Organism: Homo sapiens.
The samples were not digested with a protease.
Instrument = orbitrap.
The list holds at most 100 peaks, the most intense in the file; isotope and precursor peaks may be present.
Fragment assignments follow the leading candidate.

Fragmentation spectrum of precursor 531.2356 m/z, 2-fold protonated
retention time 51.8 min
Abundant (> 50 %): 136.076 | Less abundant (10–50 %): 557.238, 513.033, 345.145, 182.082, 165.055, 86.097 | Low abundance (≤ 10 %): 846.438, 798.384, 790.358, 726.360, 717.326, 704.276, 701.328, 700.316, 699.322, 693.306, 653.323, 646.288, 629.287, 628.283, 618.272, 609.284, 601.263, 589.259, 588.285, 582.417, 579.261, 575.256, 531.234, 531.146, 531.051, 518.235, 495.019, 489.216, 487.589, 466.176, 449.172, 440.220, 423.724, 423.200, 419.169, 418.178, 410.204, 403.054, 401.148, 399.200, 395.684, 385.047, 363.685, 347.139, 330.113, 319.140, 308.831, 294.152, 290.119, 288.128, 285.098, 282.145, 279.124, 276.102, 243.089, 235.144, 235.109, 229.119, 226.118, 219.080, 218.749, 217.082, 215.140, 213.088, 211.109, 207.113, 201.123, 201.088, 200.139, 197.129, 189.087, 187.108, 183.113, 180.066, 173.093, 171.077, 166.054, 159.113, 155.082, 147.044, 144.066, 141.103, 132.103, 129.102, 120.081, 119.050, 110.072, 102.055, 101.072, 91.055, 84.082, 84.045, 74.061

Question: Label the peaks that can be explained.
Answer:
mz,ion
182.082,y1 +Y
345.145,y2 +Y
229.119,b2 +EV
575.256,b5 +AQM(+15.99)
646.288,b6 +A
717.326,b7 +A
211.109,b2-18
282.145,b3-18
410.204,b4-18
557.238,b5-18
628.283,b6-18
653.323,b7-64
102.055,a1
201.123,a2
531.234,parent^2+
207.113,internal-AY-28
219.080,internal-M(+15.99)A
235.109,internal-AY
276.102,internal-QM(+15.99)
290.119,internal-M(+15.99)AA
347.139,internal-AQM(+15.99)
418.178,internal-AQM(+15.99)A
84.045,Imm-E-18
101.072,Imm-Q
136.076,Imm-Y
629.287,b6-18 iso1

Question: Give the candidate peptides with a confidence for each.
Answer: EVAQM(+15.99)AAYY [0.99]

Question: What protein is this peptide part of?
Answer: Replication factor C subunit 3 (RFC3, P40938), residues 310 to 318.